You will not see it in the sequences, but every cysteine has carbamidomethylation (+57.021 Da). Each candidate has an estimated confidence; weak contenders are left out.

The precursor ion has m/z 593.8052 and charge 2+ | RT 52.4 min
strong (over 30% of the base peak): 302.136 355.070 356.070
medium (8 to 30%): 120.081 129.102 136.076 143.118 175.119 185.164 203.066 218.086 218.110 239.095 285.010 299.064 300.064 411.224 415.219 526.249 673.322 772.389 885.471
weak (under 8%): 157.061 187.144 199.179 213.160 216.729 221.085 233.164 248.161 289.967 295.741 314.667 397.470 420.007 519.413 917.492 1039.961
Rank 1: SDVLVFDYTK
Match probability: 99%
Competing matches: none
Calculated mass: 1185.5918 Da
Error: +3.4 ppm
Intensity explained: 35%
Cleavages seen: 7 of 9
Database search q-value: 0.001
Precursor neutral mass: 1185.596 Da
Specificity: one end was not made by the enzyme
Annotation:
120.081 → F immonium
129.102 → y1-H2O
136.076 → Y immonium
203.066 → b2
248.161 → y2
302.136 → b3
411.224 → y3
415.219 → b4
526.249 → y4
673.322 → y5
772.389 → y6
885.471 → y7

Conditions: This one is from Homo sapiens. Peptides were produced with trypsin as the protease. MS instrument: Q Exactive | fragmentation: HCD.